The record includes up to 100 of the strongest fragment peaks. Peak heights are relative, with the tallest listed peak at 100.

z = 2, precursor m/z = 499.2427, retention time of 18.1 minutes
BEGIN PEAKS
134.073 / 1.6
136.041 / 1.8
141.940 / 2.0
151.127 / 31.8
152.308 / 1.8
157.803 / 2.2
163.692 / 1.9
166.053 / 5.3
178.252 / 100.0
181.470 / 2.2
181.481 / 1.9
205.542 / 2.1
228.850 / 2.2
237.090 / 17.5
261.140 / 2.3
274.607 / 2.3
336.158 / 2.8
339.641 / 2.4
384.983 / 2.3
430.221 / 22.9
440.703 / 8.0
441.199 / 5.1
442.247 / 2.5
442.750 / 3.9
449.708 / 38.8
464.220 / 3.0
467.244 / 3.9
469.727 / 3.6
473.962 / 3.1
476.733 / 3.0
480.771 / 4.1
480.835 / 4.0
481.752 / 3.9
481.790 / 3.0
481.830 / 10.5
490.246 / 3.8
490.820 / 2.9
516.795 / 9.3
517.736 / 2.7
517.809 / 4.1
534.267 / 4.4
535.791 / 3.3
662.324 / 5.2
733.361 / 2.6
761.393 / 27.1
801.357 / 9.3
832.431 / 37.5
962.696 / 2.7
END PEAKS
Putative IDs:
1. VPAEHQVAM(+15.99) [confident, 99%]
PTMs: oxidation on M9
Theoretical neutral mass: 996.4699 Da
Precursor mass error: +1.0 ppm
Intensity explained: 39%
From protein: Nucleolar protein 9 (NOP9, Q86U38)
Protein's organism: Homo sapiens
Neutral mass: 996.471 Da
Order taken from the database: A3-H5
Identified fragments: 166.053 is y1, 237.090 is y2, 336.158 is y3, 464.220 is y4, 801.357 is y7, 449.708 is y8(2+), 534.267 is b5, 662.324 is b6, 761.393 is b7, 832.431 is b8, 440.703 is y8-H2O(2+), 441.199 is y8-NH3(2+), 467.244 is precursor-CH4SO(2+)

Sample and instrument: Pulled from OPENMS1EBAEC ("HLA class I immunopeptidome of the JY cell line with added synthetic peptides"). This one is from Homo sapiens. Recorded for this sample: strain: JY cell line. No protease was used to prepare these peptides. Note that fragmentation was by CID.